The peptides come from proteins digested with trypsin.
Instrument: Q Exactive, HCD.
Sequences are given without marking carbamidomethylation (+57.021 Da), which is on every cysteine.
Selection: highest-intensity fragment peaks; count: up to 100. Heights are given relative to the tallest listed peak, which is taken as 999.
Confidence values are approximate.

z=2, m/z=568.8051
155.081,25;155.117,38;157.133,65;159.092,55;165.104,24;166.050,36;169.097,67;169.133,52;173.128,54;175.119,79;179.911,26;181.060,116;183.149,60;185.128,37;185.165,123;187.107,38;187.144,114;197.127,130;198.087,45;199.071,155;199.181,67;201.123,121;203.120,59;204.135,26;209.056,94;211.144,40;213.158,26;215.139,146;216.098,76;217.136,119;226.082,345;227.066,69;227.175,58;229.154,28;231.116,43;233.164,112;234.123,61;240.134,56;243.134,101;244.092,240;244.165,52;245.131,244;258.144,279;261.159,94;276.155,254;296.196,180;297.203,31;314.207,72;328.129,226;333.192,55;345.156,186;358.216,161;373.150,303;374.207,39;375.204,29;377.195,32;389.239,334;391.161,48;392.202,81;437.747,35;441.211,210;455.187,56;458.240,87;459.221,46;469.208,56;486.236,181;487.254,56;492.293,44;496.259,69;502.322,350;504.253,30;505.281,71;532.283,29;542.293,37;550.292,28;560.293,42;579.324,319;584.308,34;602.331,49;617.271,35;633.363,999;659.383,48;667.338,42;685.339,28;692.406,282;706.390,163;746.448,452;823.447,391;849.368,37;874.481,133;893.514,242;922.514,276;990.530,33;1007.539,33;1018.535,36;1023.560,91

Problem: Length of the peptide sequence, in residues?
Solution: 9 residues long.

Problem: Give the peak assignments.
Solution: y5 (633.363); y6 (746.448); y4 (502.322); b2-18 (226.082); y3 (389.239); b3-18 (373.150); y2-18 (258.144); y2 (276.155); y7 (893.514); b2 (244.092); b4-18 (486.236); internal LML (358.216); internal FLM (392.202); a2 (216.098); internal FLML (505.281); b2-17 (227.066); internal MLLE (487.254); b3 (391.161); precursor-17(2+) (560.293); b5-18 (617.271); y8-17 (990.530); internal NFL (375.204)

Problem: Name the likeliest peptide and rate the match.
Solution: ENFLMLLEK
ID confidence: 99%
Alternatives: n/a